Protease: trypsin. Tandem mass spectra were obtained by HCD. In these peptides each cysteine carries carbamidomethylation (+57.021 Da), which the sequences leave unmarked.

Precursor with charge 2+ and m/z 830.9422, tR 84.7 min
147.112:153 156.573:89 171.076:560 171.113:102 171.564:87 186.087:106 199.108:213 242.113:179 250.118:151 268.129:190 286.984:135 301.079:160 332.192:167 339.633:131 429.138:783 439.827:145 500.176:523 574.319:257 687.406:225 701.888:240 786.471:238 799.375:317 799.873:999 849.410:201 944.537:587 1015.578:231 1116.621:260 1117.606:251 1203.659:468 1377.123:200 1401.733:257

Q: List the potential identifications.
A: STAPTSTASAVIAEQVK 0.99

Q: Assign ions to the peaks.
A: 147.112 (y1+) | 574.319 (y5+) | 687.406 (y6+) | 786.471 (y7+) | 944.537 (y9+) | 1015.578 (y10+) | 1116.621 (y11+) | 1203.659 (y12+) | 171.076 (b2-H2O+) | 242.113 (b3-H2O+)

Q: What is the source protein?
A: Uncharacterized protein (Bd3553, Q6MHI9, Bdellovibrio bacteriovorus), residues 27 to 43.

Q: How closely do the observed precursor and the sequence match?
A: m/z (calc) = 830.9412; error = +1.2 ppm.

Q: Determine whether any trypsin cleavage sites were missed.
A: No, none.